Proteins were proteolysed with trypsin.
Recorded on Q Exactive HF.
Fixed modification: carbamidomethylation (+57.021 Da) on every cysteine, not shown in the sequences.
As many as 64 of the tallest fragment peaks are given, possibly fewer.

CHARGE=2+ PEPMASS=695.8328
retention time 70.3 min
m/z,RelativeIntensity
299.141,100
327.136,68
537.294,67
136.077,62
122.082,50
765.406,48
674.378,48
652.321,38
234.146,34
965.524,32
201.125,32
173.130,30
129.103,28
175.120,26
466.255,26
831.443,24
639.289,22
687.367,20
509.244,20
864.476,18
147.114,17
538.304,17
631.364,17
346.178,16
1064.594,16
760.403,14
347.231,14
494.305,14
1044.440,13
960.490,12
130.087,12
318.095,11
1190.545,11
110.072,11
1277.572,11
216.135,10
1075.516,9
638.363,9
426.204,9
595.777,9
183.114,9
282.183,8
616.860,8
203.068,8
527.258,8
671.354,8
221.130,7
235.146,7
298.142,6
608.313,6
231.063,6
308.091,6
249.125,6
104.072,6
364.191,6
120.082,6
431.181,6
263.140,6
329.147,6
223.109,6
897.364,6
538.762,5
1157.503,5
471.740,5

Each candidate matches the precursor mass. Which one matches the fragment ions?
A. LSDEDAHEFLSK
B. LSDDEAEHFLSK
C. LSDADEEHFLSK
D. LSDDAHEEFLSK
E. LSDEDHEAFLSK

B = LSDDEAEHFLSK. Tally of matched b and y ions: 15 for A, 18 for B, 15 for C, 15 for D and 14 for E.

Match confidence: 0.99
Fragment assignments: y2 at 234.146 | b2 at 201.125 | a2 at 173.130 | y1-H2O at 129.103 | y7 at 831.443 | y11 2+ at 639.289 | y1 at 147.114 | y5 at 631.364 | y6 at 760.403 | y3 at 347.231 | y4 at 494.305 | b9 at 1044.440 | y8 at 960.490 | y1-NH3 at 130.087 | internal-SDD at 318.095 | y10 at 1190.545 | immonium H at 110.072 | y11 at 1277.572 | y2-H2O at 216.135 | y9 at 1075.516 | y10 2+ at 595.777 | b2-H2O at 183.114 | b3-H2O at 298.142 | immonium F at 120.082 | b4 at 431.181 | b8 at 897.364 | b10 at 1157.503 | y8-H2O 2+ at 471.740
Likely co-fragmented peptide: YYVTVIDAPGHR (2+), giving y1 at 175.120 | b2 at 327.136 | b3 at 426.204 | y4 at 466.255 | b4 at 527.258 | y5 at 537.294 | y6 at 652.321 | y7 at 765.406 | y8 at 864.476 | y9 at 965.524 | y10 at 1064.594